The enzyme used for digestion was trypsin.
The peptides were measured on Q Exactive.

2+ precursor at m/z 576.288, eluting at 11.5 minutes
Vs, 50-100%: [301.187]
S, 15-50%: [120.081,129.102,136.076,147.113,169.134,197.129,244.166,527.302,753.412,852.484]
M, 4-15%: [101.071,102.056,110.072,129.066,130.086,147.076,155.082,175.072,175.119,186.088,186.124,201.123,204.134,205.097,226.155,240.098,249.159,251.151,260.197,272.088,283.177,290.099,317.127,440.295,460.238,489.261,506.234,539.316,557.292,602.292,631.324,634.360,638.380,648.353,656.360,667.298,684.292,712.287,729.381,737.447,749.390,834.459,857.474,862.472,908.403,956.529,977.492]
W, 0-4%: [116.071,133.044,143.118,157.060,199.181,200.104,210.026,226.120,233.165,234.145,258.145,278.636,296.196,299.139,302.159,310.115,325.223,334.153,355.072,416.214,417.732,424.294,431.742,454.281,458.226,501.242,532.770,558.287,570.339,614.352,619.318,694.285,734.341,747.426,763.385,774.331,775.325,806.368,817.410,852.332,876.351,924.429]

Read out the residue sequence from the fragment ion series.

Precursor: m/z 576.288; charge: 2+; neutral mass: 1150.561 Da.

We read the y series from the C-terminus, starting from water plus a proton (19.018):
y1 147.113: +128.095 = K
y2 244.166: +97.053 = P
y4 440.295: +196.129 = perhaps P + V (order unknown)
y6 634.360: +194.065 = perhaps G + H (order unknown)
y7 749.390: +115.030 = D
y8 862.472: +113.082 = L/I
y9 977.492: +115.020 = D
Remaining mass between the last y ion and MH+: 174.08 = possibly S + S

b ladder, read from the N-terminal end, beginning with a proton (1.007):
b2 175.072: +174.065 = possibly S + S
b3 290.099: +115.027 = D
b ion 712.287: +422.188 = residues not identified by this step
b ion 908.403: +196.116 = perhaps P + V (order unknown)
From the last b ion to the whole peptide (MH+, less water): 225.16 = perhaps K + P (order unknown)

Combined: [gap 174.065]DLD[gap 194.065][gap 196.116]PK. These steps give only the mass of each gap. L is written for L/I.

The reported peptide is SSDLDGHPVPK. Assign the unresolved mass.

174.065 = SS (calculated 174.064)
194.065 = GH (calculated 194.080)
196.116 = PV (calculated 196.121)
Whole peptide: calculated 1150.562 Da, measured 1150.561.

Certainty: 0.99
Identified fragments: 147.11 (y1+); 244.17 (y2+); 440.30 (y4+); 634.36 (y6+); 749.39 (y7+); 862.47 (y8+); 431.74 (y8++); 977.49 (y9+); 489.26 (y9++); 532.77 (y10++); 175.07 (b2+); 290.10 (b3+); 712.29 (b7+); 908.40 (b9+); 129.10 (y1-H2O+); 130.09 (y1-NH3+); 226.16 (y2-H2O+); 325.22 (y3-H2O+); 157.06 (b2-H2O+); 272.09 (b3-H2O+); 694.29 (b7-H2O+); 147.08 (a2+); 684.29 (a7+); 310.12 (int. DGH); 110.07 (immonium H)